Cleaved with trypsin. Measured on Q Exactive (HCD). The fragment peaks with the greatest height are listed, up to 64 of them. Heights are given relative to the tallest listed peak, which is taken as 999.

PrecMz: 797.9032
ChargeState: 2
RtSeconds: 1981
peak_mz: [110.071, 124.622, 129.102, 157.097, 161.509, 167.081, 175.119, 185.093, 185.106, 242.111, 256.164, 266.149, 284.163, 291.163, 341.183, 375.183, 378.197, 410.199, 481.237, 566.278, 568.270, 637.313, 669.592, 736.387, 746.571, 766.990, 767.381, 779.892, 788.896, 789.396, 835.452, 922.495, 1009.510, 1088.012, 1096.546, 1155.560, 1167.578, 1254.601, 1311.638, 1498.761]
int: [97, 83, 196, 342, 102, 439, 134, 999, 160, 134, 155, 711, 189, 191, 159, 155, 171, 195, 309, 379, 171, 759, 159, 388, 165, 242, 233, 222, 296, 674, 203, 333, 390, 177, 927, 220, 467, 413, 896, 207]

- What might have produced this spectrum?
  PSVGSASSSVVASTSGSK (almost certain, 99%)

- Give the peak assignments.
  129.10: y1-H2O
157.10: a2
167.08: b2-H2O
185.09: b2
256.16: a3
266.15: b3-H2O
284.16: b3
291.16: y3
341.18: b4
378.20: y4
410.20: b5-H2O
481.24: b6-H2O
566.28: y6
568.27: b7-H2O
637.31: y7
736.39: y8
788.90: prec-H2O(2+)
789.40: prec-NH3(2+)
835.45: y9
922.50: y10
1009.51: y11
1096.55: y12
1167.58: y13
1254.60: y14
1311.64: y15